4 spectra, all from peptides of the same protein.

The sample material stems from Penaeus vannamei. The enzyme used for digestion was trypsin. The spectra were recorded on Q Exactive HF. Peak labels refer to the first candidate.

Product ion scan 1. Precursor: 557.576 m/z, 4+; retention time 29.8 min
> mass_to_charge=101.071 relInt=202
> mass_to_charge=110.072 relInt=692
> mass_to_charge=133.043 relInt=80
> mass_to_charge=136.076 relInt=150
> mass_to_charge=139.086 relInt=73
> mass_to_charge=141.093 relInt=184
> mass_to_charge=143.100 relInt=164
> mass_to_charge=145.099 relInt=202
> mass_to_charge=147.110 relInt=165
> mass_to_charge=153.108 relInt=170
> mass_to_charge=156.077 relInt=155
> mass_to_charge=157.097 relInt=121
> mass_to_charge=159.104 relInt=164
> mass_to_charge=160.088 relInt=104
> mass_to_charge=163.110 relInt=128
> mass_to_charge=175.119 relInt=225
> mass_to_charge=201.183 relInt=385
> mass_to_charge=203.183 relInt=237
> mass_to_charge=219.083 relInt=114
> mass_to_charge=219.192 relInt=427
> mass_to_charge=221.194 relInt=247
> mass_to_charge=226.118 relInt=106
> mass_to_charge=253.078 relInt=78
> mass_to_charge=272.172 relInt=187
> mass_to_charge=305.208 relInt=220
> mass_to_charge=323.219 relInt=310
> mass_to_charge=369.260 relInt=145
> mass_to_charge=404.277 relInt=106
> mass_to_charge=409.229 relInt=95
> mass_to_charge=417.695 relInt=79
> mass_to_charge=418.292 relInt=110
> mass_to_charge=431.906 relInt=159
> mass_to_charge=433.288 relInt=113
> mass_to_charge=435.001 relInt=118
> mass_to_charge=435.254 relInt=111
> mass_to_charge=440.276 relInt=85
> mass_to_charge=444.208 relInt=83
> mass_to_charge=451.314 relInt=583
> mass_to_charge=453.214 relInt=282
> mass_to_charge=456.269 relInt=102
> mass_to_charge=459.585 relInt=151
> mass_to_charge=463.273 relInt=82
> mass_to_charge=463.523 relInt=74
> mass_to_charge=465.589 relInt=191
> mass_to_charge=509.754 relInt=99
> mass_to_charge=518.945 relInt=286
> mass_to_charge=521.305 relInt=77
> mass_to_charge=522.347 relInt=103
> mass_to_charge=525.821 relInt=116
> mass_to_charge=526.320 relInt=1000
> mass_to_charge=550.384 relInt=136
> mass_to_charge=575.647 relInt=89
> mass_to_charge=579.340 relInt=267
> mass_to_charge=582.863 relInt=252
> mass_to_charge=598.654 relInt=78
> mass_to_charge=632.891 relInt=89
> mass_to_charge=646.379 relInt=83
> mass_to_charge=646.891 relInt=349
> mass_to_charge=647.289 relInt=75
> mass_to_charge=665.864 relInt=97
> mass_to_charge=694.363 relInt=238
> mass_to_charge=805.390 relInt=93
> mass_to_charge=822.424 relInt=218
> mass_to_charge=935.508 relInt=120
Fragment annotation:
175.119 → y(1) +R
272.172 → y(2) +P
409.229 → y(3) +H
579.340 → y(5) +GL
694.363 → y(6) +D
822.424 → y(7) +Q
935.508 → y(8) +I
369.260 → b(1)++ +[+304.2054]-K[+304.2054]
433.288 → b(2)++ +Q
526.320 → b(4)++ +AD
582.863 → b(5)++ +I
646.891 → b(6)++ +Q
805.390 → y(7)-NH3
101.071 → Imm-Q
110.072 → Imm-H
Best candidate: [+304.2054]-K[+304.2054]QADIQIQDGLHPR, very strong

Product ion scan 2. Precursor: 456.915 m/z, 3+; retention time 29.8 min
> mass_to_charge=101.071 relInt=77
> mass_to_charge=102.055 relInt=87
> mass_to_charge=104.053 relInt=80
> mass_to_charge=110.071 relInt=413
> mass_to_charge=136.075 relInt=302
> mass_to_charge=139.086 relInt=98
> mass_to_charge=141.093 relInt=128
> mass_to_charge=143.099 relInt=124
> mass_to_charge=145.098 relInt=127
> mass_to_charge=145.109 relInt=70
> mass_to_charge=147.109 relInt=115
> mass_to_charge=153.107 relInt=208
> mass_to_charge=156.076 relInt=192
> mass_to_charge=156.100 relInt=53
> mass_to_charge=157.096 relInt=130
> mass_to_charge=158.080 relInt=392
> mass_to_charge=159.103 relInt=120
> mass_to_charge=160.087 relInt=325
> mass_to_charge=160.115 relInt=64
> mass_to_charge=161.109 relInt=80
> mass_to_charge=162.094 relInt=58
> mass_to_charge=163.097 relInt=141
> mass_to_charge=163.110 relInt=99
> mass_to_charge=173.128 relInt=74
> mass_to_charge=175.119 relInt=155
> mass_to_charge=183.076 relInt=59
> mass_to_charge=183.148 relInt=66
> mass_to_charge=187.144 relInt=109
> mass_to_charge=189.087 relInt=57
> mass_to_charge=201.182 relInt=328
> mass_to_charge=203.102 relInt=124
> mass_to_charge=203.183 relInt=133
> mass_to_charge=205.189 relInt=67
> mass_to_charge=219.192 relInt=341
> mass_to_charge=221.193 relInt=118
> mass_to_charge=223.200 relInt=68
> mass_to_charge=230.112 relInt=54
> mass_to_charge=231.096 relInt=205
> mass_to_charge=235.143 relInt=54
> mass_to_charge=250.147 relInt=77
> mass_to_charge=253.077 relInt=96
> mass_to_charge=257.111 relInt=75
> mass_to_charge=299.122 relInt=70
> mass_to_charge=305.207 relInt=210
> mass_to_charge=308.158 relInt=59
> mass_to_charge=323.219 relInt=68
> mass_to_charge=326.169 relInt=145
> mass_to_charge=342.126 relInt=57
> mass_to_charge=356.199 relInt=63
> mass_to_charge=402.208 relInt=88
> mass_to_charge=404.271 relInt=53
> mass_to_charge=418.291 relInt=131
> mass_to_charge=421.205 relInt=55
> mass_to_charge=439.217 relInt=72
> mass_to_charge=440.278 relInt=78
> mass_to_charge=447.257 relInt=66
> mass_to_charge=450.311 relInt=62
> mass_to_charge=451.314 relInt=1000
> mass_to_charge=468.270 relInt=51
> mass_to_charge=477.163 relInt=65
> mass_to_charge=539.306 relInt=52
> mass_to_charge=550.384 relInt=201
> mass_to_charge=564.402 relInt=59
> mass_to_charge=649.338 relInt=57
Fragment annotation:
451.314 → y(1) +K[+304.2054]
550.384 → y(2) +V
231.096 → b(2) +TE
477.163 → b(4) +MD
203.102 → a(2)
101.071 → Imm-Q
102.055 → Imm-E
104.053 → Imm-M
Best candidate: TEMDTQLVK[+304.2054], very strong

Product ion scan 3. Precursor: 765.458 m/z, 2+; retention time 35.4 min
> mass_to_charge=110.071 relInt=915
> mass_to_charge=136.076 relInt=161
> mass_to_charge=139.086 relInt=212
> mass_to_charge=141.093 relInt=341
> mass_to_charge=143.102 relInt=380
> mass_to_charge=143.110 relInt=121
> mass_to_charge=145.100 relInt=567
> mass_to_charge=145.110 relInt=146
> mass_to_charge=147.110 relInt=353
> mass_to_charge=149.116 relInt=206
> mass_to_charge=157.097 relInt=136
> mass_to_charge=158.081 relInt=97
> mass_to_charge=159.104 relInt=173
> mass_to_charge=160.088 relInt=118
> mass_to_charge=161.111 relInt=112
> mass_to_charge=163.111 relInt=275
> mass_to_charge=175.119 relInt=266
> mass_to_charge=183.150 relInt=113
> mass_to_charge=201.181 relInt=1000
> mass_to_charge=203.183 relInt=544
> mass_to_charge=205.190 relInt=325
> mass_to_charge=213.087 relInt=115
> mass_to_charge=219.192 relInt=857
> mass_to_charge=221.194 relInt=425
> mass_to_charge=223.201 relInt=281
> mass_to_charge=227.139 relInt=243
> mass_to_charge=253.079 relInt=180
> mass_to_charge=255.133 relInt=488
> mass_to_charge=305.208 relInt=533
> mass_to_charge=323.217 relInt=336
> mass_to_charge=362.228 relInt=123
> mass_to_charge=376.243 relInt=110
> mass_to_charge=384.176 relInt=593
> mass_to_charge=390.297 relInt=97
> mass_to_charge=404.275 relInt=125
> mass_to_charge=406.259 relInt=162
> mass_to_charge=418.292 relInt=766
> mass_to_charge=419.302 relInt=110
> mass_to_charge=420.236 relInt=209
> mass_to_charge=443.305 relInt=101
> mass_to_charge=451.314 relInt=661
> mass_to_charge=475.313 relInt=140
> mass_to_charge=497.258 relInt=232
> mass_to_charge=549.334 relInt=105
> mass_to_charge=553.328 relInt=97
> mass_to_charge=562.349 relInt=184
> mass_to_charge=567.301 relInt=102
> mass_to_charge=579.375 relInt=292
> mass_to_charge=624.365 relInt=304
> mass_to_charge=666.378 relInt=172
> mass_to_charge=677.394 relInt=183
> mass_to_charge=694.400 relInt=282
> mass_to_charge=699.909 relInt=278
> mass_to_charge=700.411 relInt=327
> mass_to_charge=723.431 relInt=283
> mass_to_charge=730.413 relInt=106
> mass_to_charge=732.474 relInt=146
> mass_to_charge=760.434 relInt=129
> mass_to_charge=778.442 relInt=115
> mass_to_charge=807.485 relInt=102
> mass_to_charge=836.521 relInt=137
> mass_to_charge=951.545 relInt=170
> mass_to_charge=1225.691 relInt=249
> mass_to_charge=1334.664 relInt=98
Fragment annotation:
451.314 → y(1) +K[+304.2054]
579.375 → y(2) +Q
694.400 → y(3) +N[+0.9840]
807.485 → y(4) +I
406.259 → b(1) +[+304.2054]-T
553.328 → b(2) +F
624.365 → b(3) +A
723.431 → b(4) +V
836.521 → b(5) +I
951.545 → b(6) +N[+0.9840]
562.349 → y(2)-NH3
Best candidate: [+304.2054]-TFAVIN[+0.9840]QK[+304.2054], very strong

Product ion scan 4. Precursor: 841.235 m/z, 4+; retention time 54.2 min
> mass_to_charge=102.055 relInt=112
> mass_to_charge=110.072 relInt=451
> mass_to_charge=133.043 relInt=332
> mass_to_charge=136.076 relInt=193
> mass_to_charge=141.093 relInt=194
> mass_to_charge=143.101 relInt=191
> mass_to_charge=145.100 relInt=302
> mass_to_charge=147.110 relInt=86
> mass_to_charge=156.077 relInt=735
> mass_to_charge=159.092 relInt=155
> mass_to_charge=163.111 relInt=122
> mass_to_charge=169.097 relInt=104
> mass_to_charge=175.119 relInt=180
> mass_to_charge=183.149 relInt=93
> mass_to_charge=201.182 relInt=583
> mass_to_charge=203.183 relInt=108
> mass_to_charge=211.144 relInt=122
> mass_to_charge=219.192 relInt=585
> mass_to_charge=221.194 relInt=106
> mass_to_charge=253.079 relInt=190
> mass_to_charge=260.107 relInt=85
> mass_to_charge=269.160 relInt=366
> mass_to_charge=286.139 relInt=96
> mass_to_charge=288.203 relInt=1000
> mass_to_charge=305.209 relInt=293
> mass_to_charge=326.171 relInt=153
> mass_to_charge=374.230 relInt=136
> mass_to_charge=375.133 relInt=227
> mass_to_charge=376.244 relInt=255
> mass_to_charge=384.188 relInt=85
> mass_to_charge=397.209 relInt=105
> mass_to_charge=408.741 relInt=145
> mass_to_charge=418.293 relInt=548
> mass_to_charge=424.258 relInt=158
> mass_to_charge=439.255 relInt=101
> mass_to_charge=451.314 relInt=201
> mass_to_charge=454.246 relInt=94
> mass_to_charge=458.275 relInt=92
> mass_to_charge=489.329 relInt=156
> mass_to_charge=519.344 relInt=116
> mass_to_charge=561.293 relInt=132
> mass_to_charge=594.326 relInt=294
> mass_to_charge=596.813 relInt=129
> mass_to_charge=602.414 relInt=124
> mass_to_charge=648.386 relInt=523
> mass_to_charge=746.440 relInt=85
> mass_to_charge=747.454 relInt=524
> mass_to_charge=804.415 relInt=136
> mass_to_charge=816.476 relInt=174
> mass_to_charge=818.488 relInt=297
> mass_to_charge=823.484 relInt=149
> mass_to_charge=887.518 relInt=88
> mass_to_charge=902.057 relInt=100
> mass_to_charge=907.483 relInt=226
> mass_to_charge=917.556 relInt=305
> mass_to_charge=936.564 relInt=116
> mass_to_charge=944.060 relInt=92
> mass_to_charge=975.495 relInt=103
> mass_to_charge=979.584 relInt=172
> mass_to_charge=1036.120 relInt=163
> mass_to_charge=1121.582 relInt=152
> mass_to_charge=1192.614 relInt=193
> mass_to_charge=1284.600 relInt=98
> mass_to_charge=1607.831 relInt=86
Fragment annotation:
156.077 → y(1) +H
269.160 → y(2) +L
384.188 → y(3) +D
594.326 → y(5) +PL
887.518 → y(10)++
944.060 → y(11)++ +I
979.584 → y(12)++ +A
1036.120 → y(13)++ +L
418.293 → b(1) +[+304.2054]-L
519.344 → b(2) +T
648.386 → b(3) +E
747.454 → b(4) +V
907.483 → b(5) +C[+57.0215]
1121.582 → b(7) +VD
1192.614 → b(8) +A
286.139 → int VDA
326.171 → int PLD
375.133 → int C[+57.0215]VD
439.255 → int PLDL
102.055 → Imm-E
110.072 → Imm-H
133.043 → Imm-C(cam)
Best candidate: [+304.2054]-LTEVC[+57.0215]VDAVLAIK[+304.2054]EEGK[+304.2054]PLDLH, very strong

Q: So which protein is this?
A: T-complex protein 1 subunit zeta (C7M84_002812, A0A423TPV2).

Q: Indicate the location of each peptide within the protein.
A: KQADIQIQDGLHPR (339-352), LTEVCVDAVLAIKEEGKPLDLH (403-424), TEMDTQLVK (435-443), TFAVINQK (523-530).

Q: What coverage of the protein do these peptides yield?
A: Out of 766 residues, 53; that is 7%.